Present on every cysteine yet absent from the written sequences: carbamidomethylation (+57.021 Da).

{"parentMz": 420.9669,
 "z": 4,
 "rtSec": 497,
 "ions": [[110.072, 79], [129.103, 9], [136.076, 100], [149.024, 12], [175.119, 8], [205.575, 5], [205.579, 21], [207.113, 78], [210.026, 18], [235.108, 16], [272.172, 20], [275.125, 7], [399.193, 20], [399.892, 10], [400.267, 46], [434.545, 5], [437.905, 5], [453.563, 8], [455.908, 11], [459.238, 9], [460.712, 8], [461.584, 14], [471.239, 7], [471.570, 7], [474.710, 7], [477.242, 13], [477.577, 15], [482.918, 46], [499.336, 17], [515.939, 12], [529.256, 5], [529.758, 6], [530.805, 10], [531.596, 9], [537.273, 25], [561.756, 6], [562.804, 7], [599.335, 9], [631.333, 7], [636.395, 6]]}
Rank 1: AYANHM[Oxidation]INNHVPRK
ID confidence: 0.99
Mods: oxidation on M6
Molecular formula: C72H113N25O20S
Calculated monoisotopic mass: 1679.8314 Da
Mass error: +4.2 ppm
Matched intensity: 64%
Bond coverage: 8 of 13
Measured neutral mass: 1679.838 Da
Residues the ladder does not order: M6-N9, P12-K14
Ion assignments: 110.072 = imm. H, 129.103 = y1-18, 136.076 = imm. Y, 207.113 = a2, 235.108 = b2, 400.267 = y3, 459.238 = y11(3+), 482.918 = y12(3+), 499.336 = y4, 530.805 = y9-64(2+), 537.273 = y13(3+), 562.804 = y9(2+), 599.335 = y10-64(2+), 631.333 = y10(2+), 636.395 = y5

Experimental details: Sample: Homo sapiens. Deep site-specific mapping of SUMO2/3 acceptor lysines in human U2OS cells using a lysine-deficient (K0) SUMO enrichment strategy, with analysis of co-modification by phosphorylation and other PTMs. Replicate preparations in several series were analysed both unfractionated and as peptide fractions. Enzyme used for proteolysis: trypsin. The method of fragmentation was HCD.